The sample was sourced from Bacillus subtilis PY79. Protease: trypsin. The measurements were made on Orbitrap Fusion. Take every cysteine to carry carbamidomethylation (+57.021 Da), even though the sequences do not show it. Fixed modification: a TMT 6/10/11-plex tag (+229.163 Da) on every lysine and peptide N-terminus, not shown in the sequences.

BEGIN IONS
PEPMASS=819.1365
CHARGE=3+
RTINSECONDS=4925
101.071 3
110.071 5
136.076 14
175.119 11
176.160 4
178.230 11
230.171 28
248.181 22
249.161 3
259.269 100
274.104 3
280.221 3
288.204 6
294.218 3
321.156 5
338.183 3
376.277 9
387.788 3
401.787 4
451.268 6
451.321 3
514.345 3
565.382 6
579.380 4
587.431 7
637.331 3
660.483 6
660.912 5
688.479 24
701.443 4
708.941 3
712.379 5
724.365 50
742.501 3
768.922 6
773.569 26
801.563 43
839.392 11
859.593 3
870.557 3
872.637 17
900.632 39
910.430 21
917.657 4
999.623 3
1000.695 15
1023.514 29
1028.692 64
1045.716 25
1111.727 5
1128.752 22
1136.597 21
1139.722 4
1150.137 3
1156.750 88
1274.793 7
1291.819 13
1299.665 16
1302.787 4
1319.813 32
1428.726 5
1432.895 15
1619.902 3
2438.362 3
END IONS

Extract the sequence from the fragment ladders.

The precursor, m/z 819.1365 with charge state 3+, has neutral mass 2454.388 Da.

y series from the C-terminal end, starting value H2O + H+ (19.018):
y1 175.119: +156.101 = R
y2 338.183: +163.064 = Y
y3 451.268: +113.085 = L/I
y? 637.331: +186.063 = possibly W, or A + D, or E + G
y? 724.365: +87.034 = S
y? 839.392: +115.027 = D
y? 910.430: +71.038 = A
y? 1023.514: +113.084 = L/I
y? 1136.597: +113.083 = L/I
y? 1299.665: +163.068 = Y
Last y ion to whole peptide (MH+): 1155.73 = an unread stretch

b series, read from the N-terminus, beginning at a proton (1.007):
b1 587.431: +586.424 = K(+229.16) with the terminal +229.16
b2 688.479: +101.048 = T
b3 801.563: +113.084 = L/I
b4 900.632: +99.069 = V
b5 1028.692: +128.060 = Q
b6 1156.750: +128.058 = Q
b7 1319.813: +163.063 = Y
b8 1432.895: +113.082 = L/I

Reading, N- to C-terminus: KTLVQQYLLADS[gap 186.063]LYR (unresolved stretches are given as masses). Read L as L or I.

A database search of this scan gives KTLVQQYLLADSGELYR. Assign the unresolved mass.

- GE: calculated 186.064, observed 186.063
Total: 2454.389 Da calculated, 2454.388 Da from the precursor.

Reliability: 0.99
Fragment annotation:
mz,ion
101.071,immonium Q
136.076,immonium Y
175.119,y1
230.171,intact tag
274.104,internal ADS
294.218,b1++
321.156,y2-NH3
338.183,y2
451.268,y3
587.431,b1
637.331,y5
660.483,a2
688.479,b2
724.365,y6
773.569,a3
801.563,b3
839.392,y7
872.637,a4
900.632,b4
910.430,y8
1000.695,a5
1023.514,y9
1028.692,b5
1128.752,a6
1136.597,y10
1139.722,b6-NH3
1156.750,b6
1291.819,a7
1299.665,y11
1302.787,b7-NH3
1319.813,b7
1432.895,b8